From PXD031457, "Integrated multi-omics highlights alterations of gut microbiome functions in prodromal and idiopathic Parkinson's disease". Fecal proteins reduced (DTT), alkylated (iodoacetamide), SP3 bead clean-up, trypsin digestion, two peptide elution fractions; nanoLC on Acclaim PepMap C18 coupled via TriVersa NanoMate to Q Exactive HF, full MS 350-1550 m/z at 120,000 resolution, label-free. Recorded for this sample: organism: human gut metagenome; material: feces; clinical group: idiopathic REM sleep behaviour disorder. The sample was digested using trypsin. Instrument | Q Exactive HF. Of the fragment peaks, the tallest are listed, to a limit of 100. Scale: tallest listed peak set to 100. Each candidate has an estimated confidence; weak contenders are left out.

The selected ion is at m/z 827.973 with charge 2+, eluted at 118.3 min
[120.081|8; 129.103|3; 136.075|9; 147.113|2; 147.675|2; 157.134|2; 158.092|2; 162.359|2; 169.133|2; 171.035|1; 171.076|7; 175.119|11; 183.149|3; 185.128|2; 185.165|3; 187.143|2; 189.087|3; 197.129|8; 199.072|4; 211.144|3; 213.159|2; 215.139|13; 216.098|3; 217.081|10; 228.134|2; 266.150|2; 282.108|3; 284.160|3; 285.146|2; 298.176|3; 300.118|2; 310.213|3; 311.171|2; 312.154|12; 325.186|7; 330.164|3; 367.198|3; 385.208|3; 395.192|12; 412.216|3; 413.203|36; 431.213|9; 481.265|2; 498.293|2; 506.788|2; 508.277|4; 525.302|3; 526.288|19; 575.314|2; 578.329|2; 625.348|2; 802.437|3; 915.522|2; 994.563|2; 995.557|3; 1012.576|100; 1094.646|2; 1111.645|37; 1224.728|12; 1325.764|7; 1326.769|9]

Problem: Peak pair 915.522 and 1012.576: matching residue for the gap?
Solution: Difference 97.054, in line with proline (P) (residue mass 97.053).

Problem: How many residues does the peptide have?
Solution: Its length is 15 residues.

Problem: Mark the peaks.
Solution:
y1 +R	175.119
y5	575.314
y7 +NL	802.437
y8 +I	915.522
y9 +P	1012.576
y9^2+	506.788
y10 +V	1111.645
y11 +I	1224.728
y12 +T	1325.764
b2 +N[+0.9840]T	217.081
b3 +L	330.164
b4 +T	431.213
y1-NH3	158.092
y9-H2O	994.563
y9-NH3	995.557
b2-H2O	199.072
b3-H2O	312.154
b4-H2O	413.203
b5-H2O	526.288
b6-H2O	625.348
a2	189.087
int AL-CO	157.134
int VP-CO	169.133
int PI-CO	183.149
int AL	185.128
int IV-CO	185.165
int TL-CO	187.143
int VP	197.129
int PI	211.144
int IV	213.159
int TL	215.139
int IN	228.134
int IVP	310.213
int PIN	325.186
int PINLS	525.302
y12 isotope	1326.769

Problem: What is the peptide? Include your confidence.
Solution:
#1 N[+0.9840]TLTIVPINLSALER: confident, 98%

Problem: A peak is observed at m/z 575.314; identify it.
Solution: What appears at m/z 575.314 is y5, namely the last 5 residues (SALER), charge 1+.

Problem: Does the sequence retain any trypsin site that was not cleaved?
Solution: No.